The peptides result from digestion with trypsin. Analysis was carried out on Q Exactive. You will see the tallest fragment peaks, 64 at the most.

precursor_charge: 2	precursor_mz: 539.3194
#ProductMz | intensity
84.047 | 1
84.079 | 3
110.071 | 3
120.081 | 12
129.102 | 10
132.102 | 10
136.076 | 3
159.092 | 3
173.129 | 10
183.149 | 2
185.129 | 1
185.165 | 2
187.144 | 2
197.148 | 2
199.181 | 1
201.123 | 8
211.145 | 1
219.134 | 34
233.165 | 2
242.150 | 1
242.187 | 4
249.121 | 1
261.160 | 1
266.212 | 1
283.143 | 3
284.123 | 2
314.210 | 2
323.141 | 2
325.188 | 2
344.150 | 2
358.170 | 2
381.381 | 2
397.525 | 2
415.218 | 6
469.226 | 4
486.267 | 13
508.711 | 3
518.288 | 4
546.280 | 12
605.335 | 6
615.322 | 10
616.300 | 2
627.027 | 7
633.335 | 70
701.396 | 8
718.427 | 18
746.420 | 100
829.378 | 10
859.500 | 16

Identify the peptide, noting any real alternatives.
KGTQAFLLSL
Assignment confidence: 99%

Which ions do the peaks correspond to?
132.102 -> y1; 219.134 -> y2; 486.267 -> b5; 633.335 -> b6; 746.420 -> b7; 859.500 -> b8; 201.123 -> y2-H2O; 314.210 -> y3-H2O; 615.322 -> b6-H2O; 718.427 -> a7; 233.165 -> internal FL-CO; 261.160 -> internal FL; 358.170 -> internal GTQA; 120.081 -> immonium F

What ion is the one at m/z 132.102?
m/z 132.102 is due to y1, that is, the last residue (L), charge 1+.